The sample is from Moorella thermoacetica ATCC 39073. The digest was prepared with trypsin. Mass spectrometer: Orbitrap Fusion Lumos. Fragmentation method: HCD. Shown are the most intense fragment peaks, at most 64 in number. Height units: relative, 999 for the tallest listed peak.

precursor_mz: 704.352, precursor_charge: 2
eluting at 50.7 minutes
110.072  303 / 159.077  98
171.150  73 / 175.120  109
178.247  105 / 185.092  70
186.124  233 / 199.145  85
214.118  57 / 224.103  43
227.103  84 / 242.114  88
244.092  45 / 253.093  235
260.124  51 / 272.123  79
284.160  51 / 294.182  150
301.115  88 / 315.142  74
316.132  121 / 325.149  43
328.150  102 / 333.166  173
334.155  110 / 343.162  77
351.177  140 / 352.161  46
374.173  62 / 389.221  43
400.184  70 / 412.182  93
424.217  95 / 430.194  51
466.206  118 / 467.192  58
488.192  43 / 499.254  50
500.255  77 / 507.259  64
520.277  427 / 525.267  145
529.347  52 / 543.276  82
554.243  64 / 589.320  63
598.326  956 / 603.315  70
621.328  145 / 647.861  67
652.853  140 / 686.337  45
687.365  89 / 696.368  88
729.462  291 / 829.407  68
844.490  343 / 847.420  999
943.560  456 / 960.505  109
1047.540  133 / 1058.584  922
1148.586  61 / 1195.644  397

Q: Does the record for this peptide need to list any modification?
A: No, there is none to report.

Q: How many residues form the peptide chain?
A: Number of residues: 13.

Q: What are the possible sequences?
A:
#1 TGTTSLPETPEFK	0.99

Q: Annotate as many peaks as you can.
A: 294.182 y2 | 520.277 y4 | 621.328 y5 | 847.420 y7 | 424.217 y7^2 | 960.505 y8 | 1047.540 y9 | 1148.586 y10 | 159.077 b2 | 260.124 b3 | 603.315 y5-18 | 829.407 y7-18 | 242.114 b3-18 | 343.162 b4-18 | 430.194 b5-18 | 543.276 b6-18 | 328.150 internal PET | 374.173 internal PEF | 554.243 internal PETPE

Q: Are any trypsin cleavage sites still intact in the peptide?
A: Missed cleavages: none.